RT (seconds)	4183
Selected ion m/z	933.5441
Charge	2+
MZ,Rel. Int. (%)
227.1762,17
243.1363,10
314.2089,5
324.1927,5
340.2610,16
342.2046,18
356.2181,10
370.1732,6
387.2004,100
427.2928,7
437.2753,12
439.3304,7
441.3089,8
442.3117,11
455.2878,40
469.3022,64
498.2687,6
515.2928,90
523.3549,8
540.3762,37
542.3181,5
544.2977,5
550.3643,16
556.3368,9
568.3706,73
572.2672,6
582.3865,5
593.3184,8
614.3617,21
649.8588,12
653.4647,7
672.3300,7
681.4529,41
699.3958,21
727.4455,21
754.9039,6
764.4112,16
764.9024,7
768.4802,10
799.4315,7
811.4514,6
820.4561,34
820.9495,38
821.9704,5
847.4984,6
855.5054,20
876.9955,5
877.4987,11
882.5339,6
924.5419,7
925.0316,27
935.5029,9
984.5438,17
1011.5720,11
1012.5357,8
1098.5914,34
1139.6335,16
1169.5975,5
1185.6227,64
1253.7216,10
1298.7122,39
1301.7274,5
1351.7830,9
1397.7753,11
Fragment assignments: y(3) +PDR at 387.20; y(4) +K at 515.29; y(5) +V at 614.36; y(6) +L at 727.45; y(7) +Q at 855.51; y(8) +E at 984.54; y(9) +N at 1098.59; y(10) +S at 1185.62; y(10)(2+) at 593.32; y(11) +I at 1298.71; y(11)(2+) at 649.86; y(12) +V at 1397.78; y(12)(2+) at 699.40; y(14)(2+) +LE at 820.46; y(15)(2+) +L at 877.00; b(2) +LL at 227.18; b(3) +L at 340.26; b(4) +E at 469.30; b(5) +V at 568.37; b(6) +I at 681.45; b(7) +S at 768.48; b(8) +N at 882.53; b(9) +E at 1011.57; b(10) +Q at 1139.63; b(12) +LV at 1351.78; y(3)-NH3 at 370.17; y(4)-NH3 at 498.27; y(13)-H2O(2+) at 754.90; y(14)-H2O(2+) at 811.45; b(5)-H2O at 550.36; a(4) at 441.31; a(5) at 540.38; a(6) at 653.46; precursor-H2O(2+) at 924.54; precursor-NH3(2+) at 925.03; LE internal at 243.14; LEV-H2O internal at 324.19; LEV internal at 342.20; LLE internal at 356.22; LLEV internal at 455.29; y(15)(2+) 13C at 877.50
Sequence: LLLEVISNEQLVKPDR
Conf.: 99%
Mods: none
Formula: C83H144N22O26
Theoretical neutral mass: 1865.0622 Da
Error: +6.1 ppm
Matched intensity: 83%
Precursor neutral mass: 1865.074 Da

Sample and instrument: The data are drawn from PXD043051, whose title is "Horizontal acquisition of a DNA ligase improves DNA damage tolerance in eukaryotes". organism=Adineta vaga. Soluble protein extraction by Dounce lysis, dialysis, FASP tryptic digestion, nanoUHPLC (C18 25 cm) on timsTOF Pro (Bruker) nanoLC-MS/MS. Recorded for this sample: material: whole animal soluble protein extract. Digestion of the proteins employed trypsin. Recorded on timsTOF Pro.